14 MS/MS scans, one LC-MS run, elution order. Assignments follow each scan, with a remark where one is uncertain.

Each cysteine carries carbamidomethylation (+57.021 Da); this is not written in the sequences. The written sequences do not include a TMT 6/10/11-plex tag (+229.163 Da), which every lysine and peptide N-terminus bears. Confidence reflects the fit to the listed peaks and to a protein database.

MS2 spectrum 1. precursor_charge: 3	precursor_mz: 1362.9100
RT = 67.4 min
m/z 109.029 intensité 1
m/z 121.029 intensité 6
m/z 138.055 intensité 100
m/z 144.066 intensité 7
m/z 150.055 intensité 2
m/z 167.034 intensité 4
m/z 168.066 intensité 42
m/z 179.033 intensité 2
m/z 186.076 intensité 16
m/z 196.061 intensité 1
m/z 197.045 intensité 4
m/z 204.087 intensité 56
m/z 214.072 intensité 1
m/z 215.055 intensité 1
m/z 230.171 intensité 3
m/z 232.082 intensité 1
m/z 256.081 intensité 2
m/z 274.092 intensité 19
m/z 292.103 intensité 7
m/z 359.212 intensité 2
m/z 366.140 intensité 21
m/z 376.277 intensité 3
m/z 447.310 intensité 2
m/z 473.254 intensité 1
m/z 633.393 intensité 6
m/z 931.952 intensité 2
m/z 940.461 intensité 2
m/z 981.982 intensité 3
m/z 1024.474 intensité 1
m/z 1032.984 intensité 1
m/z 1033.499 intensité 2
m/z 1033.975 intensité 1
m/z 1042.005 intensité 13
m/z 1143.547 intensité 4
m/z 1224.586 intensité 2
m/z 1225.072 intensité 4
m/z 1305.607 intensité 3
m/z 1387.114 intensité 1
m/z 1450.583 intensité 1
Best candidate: ENTGGN[+2204.7724]NSEDWAK at M+2 - highly likely
Bonds covered: 5 of 12
What each peak is: 376.277 y1; 447.310 y2; 633.393 y3; 359.212 b1; 473.254 b2; 138.055 HexNAc fragment; 144.066 HexNAc fragment; 168.066 HexNAc-2H2O; 186.076 HexNAc-H2O; 204.087 HexNAc; 274.092 NeuAc-H2O; 292.103 NeuAc; 366.140 HexHexNAc; 940.461 Y0++; 1042.005 Y1++; 1143.547 Y2++; 1224.586 Y3++; 1305.607 Y4++; 230.171 whole tag

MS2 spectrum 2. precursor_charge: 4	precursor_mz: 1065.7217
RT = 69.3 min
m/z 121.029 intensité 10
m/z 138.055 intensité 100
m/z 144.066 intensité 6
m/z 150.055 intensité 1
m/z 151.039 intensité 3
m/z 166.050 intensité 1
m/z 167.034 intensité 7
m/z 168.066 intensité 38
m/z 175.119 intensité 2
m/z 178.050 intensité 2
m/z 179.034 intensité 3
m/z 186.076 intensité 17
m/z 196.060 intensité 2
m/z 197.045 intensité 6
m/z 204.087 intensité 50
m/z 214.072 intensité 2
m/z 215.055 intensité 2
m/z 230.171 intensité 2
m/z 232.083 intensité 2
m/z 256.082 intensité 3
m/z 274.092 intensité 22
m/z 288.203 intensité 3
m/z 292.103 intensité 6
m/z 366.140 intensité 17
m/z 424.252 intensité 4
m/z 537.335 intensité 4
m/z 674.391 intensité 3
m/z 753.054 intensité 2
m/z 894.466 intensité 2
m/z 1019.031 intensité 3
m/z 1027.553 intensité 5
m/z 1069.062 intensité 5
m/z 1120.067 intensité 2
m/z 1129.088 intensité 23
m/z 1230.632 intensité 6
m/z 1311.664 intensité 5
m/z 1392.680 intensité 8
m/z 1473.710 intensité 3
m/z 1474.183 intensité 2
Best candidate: GHLHMQN[+2204.7724]ITFQTEIR at M+1 - highly likely
Bonds covered: 6 of 14
What each peak is: 175.119 y1; 288.203 y2; 894.466 y7; 424.252 b2; 537.335 b3; 674.391 b4; 138.055 HexNAc fragment; 144.066 HexNAc fragment; 168.066 HexNAc-2H2O; 186.076 HexNAc-H2O; 204.087 HexNAc; 274.092 NeuAc-H2O; 292.103 NeuAc; 366.140 HexHexNAc; 753.054 Y1+++; 1027.553 Y0++; 1129.088 Y1++; 1230.632 Y2++; 1392.680 Y4++; 1473.710 Y5++; 230.171 whole tag

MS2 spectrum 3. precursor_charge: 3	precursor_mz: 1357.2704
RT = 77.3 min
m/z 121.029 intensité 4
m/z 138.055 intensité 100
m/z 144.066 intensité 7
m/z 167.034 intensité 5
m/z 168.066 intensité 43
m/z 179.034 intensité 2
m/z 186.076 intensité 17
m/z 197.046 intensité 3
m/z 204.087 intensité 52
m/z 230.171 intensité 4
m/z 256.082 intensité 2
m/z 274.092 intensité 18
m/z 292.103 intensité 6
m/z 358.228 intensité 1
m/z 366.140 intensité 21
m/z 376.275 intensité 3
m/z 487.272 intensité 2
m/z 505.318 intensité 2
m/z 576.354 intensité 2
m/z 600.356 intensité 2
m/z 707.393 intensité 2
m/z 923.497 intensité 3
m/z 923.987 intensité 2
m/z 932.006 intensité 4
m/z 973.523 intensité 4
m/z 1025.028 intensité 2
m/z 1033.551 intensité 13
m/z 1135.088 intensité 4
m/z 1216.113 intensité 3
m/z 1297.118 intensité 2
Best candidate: QELN[+2204.7724]NSLQMAEK at M+2 - highly likely
Bonds covered: 7 of 11
What each peak is: 376.275 y1; 505.318 y2; 576.354 y3; 707.393 y4; 358.228 b1; 487.272 b2; 600.356 b3; 138.055 HexNAc fragment; 144.066 HexNAc fragment; 168.066 HexNAc-2H2O; 186.076 HexNAc-H2O; 204.087 HexNAc; 274.092 NeuAc-H2O; 292.103 NeuAc; 366.140 HexHexNAc; 932.006 Y0++; 1033.551 Y1++; 1135.088 Y2++; 1216.113 Y3++; 230.171 whole tag

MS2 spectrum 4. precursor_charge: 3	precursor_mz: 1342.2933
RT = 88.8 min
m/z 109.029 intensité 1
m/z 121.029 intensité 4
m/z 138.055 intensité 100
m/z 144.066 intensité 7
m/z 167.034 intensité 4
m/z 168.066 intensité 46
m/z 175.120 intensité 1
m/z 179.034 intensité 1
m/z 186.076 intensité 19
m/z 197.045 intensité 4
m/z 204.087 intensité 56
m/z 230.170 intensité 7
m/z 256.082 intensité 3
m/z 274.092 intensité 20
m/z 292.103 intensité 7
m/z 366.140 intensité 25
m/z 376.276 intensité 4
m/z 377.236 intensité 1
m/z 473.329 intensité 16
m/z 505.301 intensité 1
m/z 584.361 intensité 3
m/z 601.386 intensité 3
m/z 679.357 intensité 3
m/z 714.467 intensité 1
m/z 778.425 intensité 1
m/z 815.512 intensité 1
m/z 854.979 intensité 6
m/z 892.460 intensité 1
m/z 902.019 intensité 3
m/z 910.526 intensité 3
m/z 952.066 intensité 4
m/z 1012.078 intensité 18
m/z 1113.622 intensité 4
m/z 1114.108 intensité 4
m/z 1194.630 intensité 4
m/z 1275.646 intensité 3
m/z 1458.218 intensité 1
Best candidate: FQSSVN[+2204.7724]LTIQPK - highly likely
Bonds covered: 10 of 11
What each peak is: 376.276 y1; 473.329 y2; 601.386 y3; 714.467 y4; 815.512 y5; 377.236 b1; 505.301 b2; 679.357 b4; 778.425 b5; 892.460 b6; 584.361 y3-NH3; 138.055 HexNAc fragment; 144.066 HexNAc fragment; 168.066 HexNAc-2H2O; 186.076 HexNAc-H2O; 204.087 HexNAc; 274.092 NeuAc-H2O; 292.103 NeuAc; 366.140 HexHexNAc; 910.526 Y0++; 1012.078 Y1++; 1113.622 Y2++; 1194.630 Y3++; 1275.646 Y4++; 230.170 whole tag

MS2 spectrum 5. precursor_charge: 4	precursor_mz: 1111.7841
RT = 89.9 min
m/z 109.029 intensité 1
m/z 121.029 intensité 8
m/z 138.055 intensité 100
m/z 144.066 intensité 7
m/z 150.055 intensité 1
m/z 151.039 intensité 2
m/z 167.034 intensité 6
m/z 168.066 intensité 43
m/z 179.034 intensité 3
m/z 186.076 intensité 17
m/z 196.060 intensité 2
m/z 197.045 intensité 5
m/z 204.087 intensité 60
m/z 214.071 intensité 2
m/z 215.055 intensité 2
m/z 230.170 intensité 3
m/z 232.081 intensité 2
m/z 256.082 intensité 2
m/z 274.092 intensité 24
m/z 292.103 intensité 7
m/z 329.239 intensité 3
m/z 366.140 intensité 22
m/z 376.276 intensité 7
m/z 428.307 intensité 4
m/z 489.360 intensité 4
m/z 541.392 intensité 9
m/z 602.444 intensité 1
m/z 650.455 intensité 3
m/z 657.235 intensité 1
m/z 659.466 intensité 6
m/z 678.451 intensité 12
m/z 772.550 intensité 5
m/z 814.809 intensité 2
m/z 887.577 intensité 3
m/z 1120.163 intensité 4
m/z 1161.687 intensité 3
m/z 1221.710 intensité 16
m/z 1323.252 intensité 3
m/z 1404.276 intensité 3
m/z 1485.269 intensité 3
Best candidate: VVLHPN[+2204.7724]YSNVDIGLIK - highly likely
Bonds covered: 10 of 15
What each peak is: 376.276 y1; 489.360 y2; 602.444 y3; 659.466 y4; 772.550 y5; 887.577 y6; 329.239 b1; 428.307 b2; 541.392 b3; 678.451 b4; 650.455 a4; 138.055 HexNAc fragment; 144.066 HexNAc fragment; 168.066 HexNAc-2H2O; 186.076 HexNAc-H2O; 204.087 HexNAc; 274.092 NeuAc-H2O; 292.103 NeuAc; 366.140 HexHexNAc; 657.235 HexHexNAcNeuAc; 814.809 Y1+++; 1120.163 Y0++; 1221.710 Y1++; 1323.252 Y2++; 1404.276 Y3++; 230.170 whole tag

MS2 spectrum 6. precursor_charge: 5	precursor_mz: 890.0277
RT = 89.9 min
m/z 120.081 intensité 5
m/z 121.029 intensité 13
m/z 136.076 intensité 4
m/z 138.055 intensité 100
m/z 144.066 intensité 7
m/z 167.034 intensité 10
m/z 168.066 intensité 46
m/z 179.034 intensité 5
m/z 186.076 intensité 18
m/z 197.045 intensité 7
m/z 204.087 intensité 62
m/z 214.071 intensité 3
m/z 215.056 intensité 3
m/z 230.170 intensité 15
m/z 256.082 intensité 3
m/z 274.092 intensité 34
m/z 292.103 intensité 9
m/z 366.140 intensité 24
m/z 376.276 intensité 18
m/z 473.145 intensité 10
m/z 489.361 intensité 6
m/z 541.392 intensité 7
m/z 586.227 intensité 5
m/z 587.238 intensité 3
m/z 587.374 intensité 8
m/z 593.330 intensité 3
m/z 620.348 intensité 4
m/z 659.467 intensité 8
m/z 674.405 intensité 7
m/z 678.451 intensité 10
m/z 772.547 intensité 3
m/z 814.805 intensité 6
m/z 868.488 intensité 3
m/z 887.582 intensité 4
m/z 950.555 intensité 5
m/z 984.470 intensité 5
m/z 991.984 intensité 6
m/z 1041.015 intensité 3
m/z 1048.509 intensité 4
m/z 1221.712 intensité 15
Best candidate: no reliable match

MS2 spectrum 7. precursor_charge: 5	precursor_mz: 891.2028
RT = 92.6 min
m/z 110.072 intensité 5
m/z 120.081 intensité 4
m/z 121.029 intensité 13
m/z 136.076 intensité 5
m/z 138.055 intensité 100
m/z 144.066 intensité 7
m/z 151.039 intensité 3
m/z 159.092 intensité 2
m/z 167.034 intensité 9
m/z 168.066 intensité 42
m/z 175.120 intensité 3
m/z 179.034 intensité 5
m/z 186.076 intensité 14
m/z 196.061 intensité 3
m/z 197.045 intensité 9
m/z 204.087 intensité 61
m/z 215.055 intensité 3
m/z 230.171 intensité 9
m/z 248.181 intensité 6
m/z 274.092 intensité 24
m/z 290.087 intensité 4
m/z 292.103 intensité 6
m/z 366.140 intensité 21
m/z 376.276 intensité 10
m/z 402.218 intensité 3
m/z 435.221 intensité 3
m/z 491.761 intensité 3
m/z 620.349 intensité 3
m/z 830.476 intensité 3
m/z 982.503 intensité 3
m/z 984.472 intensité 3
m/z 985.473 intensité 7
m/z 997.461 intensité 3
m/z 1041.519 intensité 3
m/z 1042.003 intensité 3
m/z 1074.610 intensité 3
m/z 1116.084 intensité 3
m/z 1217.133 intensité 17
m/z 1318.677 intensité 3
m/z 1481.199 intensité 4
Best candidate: GDTHTQILEGLGFNLTER, glycosylated (about 2222 Da of glycan, composition uncertain) - highly likely
What each peak is: 175.120 y1; 402.218 b2; 435.221 b6++; 982.503 b7; 491.761 b7++; 138.055 HexNAc fragment; 144.066 HexNAc fragment; 168.066 HexNAc-2H2O; 186.076 HexNAc-H2O; 204.087 HexNAc; 274.092 NeuAc-H2O; 292.103 NeuAc; 366.140 HexHexNAc; 1041.519 Y5+++; 1217.133 Y1++; 1318.677 Y2++; 110.072 immonium H; 120.081 immonium F; 230.171 whole tag

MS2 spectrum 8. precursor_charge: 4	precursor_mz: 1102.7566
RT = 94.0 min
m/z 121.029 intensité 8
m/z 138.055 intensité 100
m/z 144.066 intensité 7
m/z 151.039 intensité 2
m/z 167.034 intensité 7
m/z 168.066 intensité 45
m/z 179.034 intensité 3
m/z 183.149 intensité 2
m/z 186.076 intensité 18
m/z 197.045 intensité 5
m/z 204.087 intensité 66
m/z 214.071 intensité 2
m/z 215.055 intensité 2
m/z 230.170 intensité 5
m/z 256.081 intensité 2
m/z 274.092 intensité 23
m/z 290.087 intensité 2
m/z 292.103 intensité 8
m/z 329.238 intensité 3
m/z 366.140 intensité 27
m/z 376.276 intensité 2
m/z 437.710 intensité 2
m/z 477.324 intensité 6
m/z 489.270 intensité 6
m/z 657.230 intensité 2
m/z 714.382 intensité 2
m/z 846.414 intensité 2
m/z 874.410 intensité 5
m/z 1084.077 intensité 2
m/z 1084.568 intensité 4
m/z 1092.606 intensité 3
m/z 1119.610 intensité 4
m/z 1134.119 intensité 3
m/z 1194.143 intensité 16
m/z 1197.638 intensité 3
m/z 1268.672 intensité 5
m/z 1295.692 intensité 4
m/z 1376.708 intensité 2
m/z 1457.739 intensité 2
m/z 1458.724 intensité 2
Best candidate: VCPQCPLLAPLNDTK, glycosylated (about 2223 Da of glycan, composition uncertain), taking the precursor as the M+1 isotope peak - highly likely
What each peak is: 376.276 y1; 477.324 y2; 329.238 b1; 489.270 b2; 714.382 b4; 874.410 b5; 1197.638 b8; 1268.672 b9; 846.414 a5; 138.055 HexNAc fragment; 144.066 HexNAc fragment; 168.066 HexNAc-2H2O; 186.076 HexNAc-H2O; 204.087 HexNAc; 366.140 HexHexNAc; 1092.606 Y0++; 1194.143 Y1++; 1295.692 Y2++; 1376.708 Y3++; 1457.739 Y4++; 230.170 whole tag

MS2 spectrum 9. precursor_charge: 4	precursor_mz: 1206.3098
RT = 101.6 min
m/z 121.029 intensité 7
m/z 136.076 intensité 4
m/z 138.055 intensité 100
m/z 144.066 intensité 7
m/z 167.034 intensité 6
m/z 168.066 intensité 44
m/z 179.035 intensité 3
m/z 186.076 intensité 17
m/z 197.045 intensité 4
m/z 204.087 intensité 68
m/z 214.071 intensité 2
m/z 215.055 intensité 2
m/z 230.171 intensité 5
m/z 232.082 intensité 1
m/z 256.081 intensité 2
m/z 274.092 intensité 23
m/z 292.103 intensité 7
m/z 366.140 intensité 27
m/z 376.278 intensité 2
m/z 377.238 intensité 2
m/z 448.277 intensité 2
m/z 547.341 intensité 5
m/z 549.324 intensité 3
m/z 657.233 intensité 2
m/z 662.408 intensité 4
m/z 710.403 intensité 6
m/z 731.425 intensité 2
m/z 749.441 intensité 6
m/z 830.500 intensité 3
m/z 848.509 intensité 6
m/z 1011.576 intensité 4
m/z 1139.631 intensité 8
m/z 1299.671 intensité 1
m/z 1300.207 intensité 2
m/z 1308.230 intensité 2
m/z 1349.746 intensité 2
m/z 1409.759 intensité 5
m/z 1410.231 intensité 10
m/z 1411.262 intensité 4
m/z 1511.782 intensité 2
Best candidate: unidentified

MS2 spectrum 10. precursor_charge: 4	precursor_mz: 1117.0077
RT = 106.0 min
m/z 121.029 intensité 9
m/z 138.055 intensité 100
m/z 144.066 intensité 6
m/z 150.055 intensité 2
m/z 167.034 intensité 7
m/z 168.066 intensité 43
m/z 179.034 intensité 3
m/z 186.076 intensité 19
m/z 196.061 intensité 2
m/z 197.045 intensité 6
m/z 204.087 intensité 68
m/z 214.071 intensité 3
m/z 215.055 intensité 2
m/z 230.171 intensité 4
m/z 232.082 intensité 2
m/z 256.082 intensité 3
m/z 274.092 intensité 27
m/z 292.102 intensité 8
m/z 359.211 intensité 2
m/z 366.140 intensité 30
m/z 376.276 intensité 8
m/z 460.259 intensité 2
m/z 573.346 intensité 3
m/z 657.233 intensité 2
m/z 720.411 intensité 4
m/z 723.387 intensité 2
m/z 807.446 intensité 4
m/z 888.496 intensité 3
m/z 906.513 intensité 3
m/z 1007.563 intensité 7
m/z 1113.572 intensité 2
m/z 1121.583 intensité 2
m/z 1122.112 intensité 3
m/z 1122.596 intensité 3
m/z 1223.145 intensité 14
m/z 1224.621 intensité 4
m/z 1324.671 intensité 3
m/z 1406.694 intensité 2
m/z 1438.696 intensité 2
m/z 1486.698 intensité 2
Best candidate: ETLFSVTPGLNMTMDK plus an N-glycan near 2223 Da; its composition is open - highly likely
What each peak is: 376.276 y1; 723.387 y4; 359.211 b1; 460.259 b2; 573.346 b3; 720.411 b4; 807.446 b5; 906.513 b6; 1007.563 b7; 888.496 b6-H2O; 138.055 HexNAc fragment; 144.066 HexNAc fragment; 168.066 HexNAc-2H2O; 186.076 HexNAc-H2O; 204.087 HexNAc; 366.140 HexHexNAc; 1121.583 Y0++; 1223.145 Y1++; 1324.671 Y2++; 230.171 whole tag

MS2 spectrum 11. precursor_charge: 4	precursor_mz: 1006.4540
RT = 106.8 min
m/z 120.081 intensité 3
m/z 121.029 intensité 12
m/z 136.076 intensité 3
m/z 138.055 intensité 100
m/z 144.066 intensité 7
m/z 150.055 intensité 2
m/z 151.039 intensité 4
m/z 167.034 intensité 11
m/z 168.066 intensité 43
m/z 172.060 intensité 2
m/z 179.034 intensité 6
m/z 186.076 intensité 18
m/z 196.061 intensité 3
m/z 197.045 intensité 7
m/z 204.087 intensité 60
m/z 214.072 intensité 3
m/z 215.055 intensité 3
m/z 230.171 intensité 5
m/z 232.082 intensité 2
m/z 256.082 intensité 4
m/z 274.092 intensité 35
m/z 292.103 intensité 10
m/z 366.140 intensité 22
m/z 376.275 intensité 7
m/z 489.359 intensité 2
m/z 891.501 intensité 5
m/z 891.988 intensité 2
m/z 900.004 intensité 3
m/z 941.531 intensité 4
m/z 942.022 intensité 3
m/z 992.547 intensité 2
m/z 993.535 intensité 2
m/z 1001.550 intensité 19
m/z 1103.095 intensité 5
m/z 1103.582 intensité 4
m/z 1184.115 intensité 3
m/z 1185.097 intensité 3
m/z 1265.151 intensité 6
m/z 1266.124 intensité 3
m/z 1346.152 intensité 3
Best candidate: NTNFNFTELLK plus an N-glycan near 2223 Da; its composition is open, taking the precursor as the M+1 isotope peak - highly likely
What each peak is: 376.275 y1; 489.359 y2; 138.055 HexNAc fragment; 144.066 HexNAc fragment; 168.066 HexNAc-2H2O; 186.076 HexNAc-H2O; 204.087 HexNAc; 366.140 HexHexNAc; 900.004 Y0++; 1001.550 Y1++; 1103.095 Y2++; 1184.115 Y3++; 1265.151 Y4++; 1346.152 Y5++; 120.081 immonium F; 230.171 whole tag

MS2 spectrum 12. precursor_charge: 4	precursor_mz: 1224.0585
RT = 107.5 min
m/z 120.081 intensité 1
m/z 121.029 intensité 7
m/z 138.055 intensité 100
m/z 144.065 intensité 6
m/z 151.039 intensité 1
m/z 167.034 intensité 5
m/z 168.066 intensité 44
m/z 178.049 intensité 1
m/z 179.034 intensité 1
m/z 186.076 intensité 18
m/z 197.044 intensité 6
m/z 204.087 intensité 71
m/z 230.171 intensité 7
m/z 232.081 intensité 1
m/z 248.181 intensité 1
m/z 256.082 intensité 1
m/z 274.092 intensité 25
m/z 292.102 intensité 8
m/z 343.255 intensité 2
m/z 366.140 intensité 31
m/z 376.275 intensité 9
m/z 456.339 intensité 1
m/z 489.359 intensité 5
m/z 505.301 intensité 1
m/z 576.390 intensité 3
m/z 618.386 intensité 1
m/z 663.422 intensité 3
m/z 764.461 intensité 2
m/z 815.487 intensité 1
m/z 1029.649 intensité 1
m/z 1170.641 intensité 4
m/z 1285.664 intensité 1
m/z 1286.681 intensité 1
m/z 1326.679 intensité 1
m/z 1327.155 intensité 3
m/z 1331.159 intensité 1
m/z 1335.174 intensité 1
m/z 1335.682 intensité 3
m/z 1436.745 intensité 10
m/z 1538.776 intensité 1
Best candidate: GAFISNFSMTVDGTTFTSSIK plus an N-glycan near 2223 Da; its composition is open, taking the precursor as the M+1 isotope peak - highly likely
What each peak is: 376.275 y1; 489.359 y2; 576.390 y3; 663.422 y4; 764.461 y5; 1170.641 y9; 505.301 b3; 618.386 b4; 1285.664 b10; 1538.776 b13-H2O; 138.055 HexNAc fragment; 144.065 HexNAc fragment; 168.066 HexNAc-2H2O; 186.076 HexNAc-H2O; 204.087 HexNAc; 366.140 HexHexNAc; 1335.174 Y0++; 1436.745 Y1++; 120.081 immonium F; 230.171 whole tag; 1335.682 Y0++ iso1

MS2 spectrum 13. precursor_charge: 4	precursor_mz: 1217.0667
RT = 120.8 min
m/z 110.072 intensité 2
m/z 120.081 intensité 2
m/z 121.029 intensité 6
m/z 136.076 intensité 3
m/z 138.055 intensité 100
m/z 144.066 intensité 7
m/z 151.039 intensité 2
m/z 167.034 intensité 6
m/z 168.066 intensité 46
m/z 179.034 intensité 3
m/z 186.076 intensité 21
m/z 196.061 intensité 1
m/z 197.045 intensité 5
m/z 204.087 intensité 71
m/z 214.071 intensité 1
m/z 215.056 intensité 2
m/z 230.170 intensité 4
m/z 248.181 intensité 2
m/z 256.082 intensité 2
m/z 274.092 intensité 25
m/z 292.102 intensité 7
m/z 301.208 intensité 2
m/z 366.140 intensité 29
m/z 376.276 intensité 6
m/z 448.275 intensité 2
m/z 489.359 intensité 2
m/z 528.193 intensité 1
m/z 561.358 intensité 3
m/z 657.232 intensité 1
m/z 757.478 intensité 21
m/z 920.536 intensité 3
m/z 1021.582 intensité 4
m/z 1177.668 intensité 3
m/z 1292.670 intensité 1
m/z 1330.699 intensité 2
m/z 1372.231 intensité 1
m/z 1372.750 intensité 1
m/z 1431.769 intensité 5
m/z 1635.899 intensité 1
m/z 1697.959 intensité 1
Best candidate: unidentified

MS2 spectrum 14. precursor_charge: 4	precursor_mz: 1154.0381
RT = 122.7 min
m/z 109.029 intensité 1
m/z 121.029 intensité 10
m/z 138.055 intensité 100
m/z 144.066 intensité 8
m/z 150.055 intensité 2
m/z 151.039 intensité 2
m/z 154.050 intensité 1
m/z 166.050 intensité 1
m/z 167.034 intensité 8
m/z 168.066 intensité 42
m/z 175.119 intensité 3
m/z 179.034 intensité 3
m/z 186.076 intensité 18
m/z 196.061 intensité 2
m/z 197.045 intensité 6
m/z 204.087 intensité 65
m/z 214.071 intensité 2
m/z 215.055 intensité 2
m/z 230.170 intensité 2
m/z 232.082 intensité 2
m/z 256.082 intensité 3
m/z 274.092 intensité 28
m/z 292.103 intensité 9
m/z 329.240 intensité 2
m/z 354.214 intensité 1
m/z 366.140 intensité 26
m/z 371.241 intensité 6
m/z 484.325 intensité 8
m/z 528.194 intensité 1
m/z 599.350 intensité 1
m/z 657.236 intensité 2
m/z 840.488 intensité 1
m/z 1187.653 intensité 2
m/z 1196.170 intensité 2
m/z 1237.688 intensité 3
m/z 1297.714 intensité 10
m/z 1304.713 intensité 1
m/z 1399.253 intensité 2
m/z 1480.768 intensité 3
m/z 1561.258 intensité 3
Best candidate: VTNETLSLSFMVLQDIPVR with an N-glycan of about 2222 Da, composition not settled - highly likely
What each peak is: 175.119 y1; 371.241 y3; 484.325 y4; 599.350 y5; 840.488 y7; 1304.713 y11; 329.240 b1; 354.214 y3-NH3; 138.055 HexNAc fragment; 144.066 HexNAc fragment; 168.066 HexNAc-2H2O; 186.076 HexNAc-H2O; 204.087 HexNAc; 274.092 NeuAc-H2O; 292.103 NeuAc; 366.140 HexHexNAc; 528.194 Hex2HexNAc; 657.236 HexHexNAcNeuAc; 1196.170 Y0++; 1297.714 Y1++; 1399.253 Y2++; 230.170 whole tag

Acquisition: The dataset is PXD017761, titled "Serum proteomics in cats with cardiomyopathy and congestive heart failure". Sample: Felis catus. Sample conditions: material: serum. The protease used was trypsin. Mass spectrometer: Q Exactive.